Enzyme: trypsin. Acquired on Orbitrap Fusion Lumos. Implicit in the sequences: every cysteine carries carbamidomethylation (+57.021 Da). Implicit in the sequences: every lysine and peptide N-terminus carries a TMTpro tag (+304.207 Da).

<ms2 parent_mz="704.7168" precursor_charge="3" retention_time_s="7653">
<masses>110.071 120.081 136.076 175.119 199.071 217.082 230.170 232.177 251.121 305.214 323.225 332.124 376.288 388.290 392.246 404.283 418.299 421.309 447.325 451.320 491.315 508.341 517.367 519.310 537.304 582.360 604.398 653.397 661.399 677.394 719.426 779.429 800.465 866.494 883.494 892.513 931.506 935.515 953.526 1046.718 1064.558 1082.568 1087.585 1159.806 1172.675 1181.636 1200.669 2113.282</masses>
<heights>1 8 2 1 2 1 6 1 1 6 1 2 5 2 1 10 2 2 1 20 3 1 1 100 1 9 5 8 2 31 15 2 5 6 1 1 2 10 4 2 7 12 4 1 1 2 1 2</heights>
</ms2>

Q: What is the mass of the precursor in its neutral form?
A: It comes to 2111.129 Da, via (m/z − 1.00728) × 3.

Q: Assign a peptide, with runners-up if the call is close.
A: SVLDFSEVMFAMK (99%)

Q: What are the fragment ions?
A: 451.320 y(1), 719.426 b(4), 1082.568 b(7), 935.515 b(6)-H2O, 582.360 y(2), 120.081 imm(F), 653.397 y(3), 1064.558 b(7)-H2O, 866.494 b(5), 305.214 cleaved tag, 604.398 b(3), 800.465 y(4), 953.526 b(6), 491.315 b(2), 1181.636 b(8), 931.506 y(5), 392.246 b(1)

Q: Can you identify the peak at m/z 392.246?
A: At m/z 392.246 the ion is b(1), which denotes the first residue (S), charge 1+.

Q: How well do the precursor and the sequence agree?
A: The expected m/z is 704.7170, making the error -0.3 ppm.

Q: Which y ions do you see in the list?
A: y1, y2, y3, y4 and y5.

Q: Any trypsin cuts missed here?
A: None were missed.